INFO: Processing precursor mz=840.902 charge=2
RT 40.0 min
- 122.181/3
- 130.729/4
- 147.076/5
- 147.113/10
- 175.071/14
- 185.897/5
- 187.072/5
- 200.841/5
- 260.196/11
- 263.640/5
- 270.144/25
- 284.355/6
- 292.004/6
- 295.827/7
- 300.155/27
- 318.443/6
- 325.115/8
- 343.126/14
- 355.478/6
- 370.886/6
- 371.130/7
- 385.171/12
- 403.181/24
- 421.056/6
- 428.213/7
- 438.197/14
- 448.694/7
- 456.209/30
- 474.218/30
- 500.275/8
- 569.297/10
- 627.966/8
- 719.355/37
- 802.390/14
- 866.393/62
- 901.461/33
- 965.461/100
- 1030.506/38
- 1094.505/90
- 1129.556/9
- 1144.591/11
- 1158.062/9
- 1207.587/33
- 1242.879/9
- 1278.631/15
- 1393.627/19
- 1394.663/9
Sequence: SSIDALEVM[Oxidation]SDQELK, firm
Mods: oxidation on M9
Calculated mass: 1679.7924 Da
Matched intensity: 77%
Cleavages seen: 9 of 14
Protein: Tyrosine--tRNA ligase, mitochondrial (YARS2, Q9Y2Z4)
Protein positions: 376-390
Residues whose order the peaks leave open: I3-D4, S10-E13
Assignments: 147.076 [a2] | 147.113 [y1] | 175.071 [b2] | 187.072 [int. DA] | 260.196 [y2] | 270.144 [b3-H2O] | 300.155 [int. IDA] | 385.171 [b4-H2O] | 403.181 [b4] | 456.209 [b5-H2O] | 474.218 [b5] | 500.275 [y4-NH3] | 569.297 [b6-H2O] | 719.355 [y6] | 802.390 [y7-CH4SO] | 866.393 [y7] | 901.461 [y8-CH4SO] | 965.461 [y8] | 1030.506 [y9-CH4SO] | 1094.505 [y9] | 1207.587 [y10] | 1278.631 [y11]

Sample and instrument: The biological material was derived from Homo sapiens. The technique used to fragment the peptides was HCD.